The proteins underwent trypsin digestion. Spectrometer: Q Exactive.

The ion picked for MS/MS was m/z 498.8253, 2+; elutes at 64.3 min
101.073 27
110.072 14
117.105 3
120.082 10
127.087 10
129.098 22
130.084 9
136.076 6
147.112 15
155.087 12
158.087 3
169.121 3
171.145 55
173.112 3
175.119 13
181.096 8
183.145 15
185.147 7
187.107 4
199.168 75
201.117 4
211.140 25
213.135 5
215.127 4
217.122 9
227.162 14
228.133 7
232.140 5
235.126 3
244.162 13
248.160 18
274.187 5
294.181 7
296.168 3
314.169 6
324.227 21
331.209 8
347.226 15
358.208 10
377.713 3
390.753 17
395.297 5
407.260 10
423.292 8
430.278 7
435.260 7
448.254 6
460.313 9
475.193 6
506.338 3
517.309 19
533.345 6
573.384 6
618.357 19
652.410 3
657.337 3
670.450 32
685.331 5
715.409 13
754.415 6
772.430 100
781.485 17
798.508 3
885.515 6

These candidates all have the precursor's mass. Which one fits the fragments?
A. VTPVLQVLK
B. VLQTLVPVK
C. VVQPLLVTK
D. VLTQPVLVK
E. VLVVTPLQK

Option: C; peptide: VVQPLLVTK. Matched ions (b and y): 2 for A, 1 for B, 6 for C, 1 for D and 1 for E.

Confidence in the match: 99%
Peak identities:
mz,ion
130.084,y1-NH3
147.112,y1
248.160,y2
347.226,y3
390.753,y7-H2O 2+
460.313,y4
670.450,y6
781.485,y7-NH3
798.508,y7